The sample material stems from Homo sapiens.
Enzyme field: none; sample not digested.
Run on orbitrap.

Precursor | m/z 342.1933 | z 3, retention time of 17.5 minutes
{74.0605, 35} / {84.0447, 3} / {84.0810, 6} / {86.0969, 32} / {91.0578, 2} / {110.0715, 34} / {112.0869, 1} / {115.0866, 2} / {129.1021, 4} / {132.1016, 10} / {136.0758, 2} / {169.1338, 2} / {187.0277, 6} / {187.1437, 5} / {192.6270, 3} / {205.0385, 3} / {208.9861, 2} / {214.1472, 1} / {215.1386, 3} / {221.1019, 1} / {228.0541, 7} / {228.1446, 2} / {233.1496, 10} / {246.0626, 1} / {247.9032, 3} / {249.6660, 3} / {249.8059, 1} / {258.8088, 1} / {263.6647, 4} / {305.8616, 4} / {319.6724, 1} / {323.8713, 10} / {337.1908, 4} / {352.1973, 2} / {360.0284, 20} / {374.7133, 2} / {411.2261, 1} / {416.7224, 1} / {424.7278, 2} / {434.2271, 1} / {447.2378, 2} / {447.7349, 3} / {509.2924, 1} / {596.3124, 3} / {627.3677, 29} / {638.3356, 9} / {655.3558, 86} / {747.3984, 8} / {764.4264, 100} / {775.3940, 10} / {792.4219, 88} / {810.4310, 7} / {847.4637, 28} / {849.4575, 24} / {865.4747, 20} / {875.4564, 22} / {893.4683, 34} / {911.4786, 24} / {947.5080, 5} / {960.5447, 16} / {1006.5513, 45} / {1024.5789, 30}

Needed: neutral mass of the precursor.
Using (m/z − 1.00728) × 3, the mass is 1023.558 Da.

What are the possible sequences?
RARAAEHTL
How sure: secure, 99%
Alternative assignments: nothing close

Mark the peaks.
74.0605: T immonium
84.0447: E-H2O immonium
86.0969: L/I immonium
110.0715: H immonium
112.0869: R-NH3 immonium
132.1016: y1
192.6270: b3(2+)
215.1386: y2-H2O
228.1446: b2
233.1496: y2
263.6647: b5(2+)
319.6724: b6-NH3(2+)
352.1973: y3-H2O
447.2378: b8(2+)
509.2924: b5-NH3
627.3677: a6
638.3356: b6-NH3
655.3558: b6
764.4264: a7
775.3940: b7-NH3
792.4219: b7
865.4747: a8
875.4564: b8-H2O
893.4683: b8

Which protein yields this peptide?
3'-5' exoribonuclease HELZ2 (HELZ2, Q9BYK8), residues 955 to 963.

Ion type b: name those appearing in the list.
b2, b3, b5, b6, b7 and b8.